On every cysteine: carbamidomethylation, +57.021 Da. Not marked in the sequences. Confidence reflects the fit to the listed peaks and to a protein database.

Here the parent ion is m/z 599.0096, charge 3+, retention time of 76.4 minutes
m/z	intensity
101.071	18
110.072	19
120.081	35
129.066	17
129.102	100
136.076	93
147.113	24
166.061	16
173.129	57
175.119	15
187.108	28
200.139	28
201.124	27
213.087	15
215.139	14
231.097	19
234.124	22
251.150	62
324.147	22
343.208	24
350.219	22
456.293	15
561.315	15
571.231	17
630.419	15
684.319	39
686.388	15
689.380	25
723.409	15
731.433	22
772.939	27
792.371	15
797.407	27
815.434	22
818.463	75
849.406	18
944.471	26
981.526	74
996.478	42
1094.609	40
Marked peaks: 175.119 is y1 +R | 343.208 is y3 +PA | 456.293 is y4 +I | 686.388 is y6 +TE | 815.434 is y7 +E | 944.471 is y8 +E | 723.409 is y12 2+ | 772.939 is y13 2+ +V | 561.315 is y14 3+ +H | 251.150 is b2 +LH | 350.219 is b3 +V | 110.072 is immonium H | 120.081 is immonium F
Suggested sequence: LHVLLFKEETEIPAR (0.99)
Modifications: none; Precursor mass error: +1.7 ppm; Intensity explained: 26%; Cleavages seen: 9 of 14; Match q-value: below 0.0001; Protein: Caveolae-associated protein 3 (Cavin3, Q91VJ2); Position in protein: 122-136
Probable co-eluting peptide: AGTEETILYSDIDLKK (3+), giving 129.066 is b2 | 147.113 is y1 | 731.433 is y6 | 818.463 is y7 | 981.526 is y8 | 1094.609 is y9

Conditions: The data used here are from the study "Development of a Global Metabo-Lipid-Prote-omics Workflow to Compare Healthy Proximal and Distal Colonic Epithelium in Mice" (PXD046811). Origin (species): Mus musculus. Protein digestion was performed with trypsin. The mass spectrometer used was Q Exactive HF-X, with HCD as the fragmentation method.